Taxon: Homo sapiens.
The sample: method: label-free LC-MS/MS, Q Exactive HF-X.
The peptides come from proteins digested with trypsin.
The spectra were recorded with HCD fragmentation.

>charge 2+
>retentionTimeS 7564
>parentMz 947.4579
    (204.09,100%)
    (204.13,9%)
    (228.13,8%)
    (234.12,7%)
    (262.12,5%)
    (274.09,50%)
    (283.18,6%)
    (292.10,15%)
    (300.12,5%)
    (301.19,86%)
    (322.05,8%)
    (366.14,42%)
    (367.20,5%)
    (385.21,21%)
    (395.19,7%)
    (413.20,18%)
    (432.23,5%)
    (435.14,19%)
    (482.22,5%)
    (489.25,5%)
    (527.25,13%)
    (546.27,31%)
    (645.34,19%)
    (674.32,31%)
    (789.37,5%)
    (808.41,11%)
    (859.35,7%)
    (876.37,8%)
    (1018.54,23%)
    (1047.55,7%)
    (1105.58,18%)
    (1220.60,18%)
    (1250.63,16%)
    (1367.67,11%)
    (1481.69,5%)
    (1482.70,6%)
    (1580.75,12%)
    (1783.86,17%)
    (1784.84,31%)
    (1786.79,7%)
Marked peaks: 204.13 (y2 +GK); 301.19 (y3 +P); 432.23 (y4 +M); 489.25 (y5 +G); 546.27 (y6 +G); 645.34 (y7 +V); 808.41 (y8 +Y); 1018.54 (y10 +PL); 1105.58 (y11 +S); 1220.60 (y12 +D); 1367.67 (y13 +F); 300.12 (b3 +(pyro)-QST); 413.20 (b4 +L); 527.25 (b5 +N); 674.32 (b6 +F); 876.37 (b8 +DS); 283.18 (y3-H2O); 395.19 (b4-H2O); 859.35 (b8-NH3); 385.21 (a4); 228.13 (internal LN); 234.12 (internal NF-CO); 262.12 (internal NF)
Putative peptide: (pyro)-QSTLNFDSPLYVGGMPGK [99%]
Monoisotopic mass: 1892.8979 Da
Mass error: +1.8 ppm
Explained intensity: 52%
Bonds covered: 13 of 17
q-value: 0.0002
Source protein: Slit homolog 2 protein (SLIT2, O94813)
Residues the ladder does not order: Q1-T3, P9-L10, G17-K18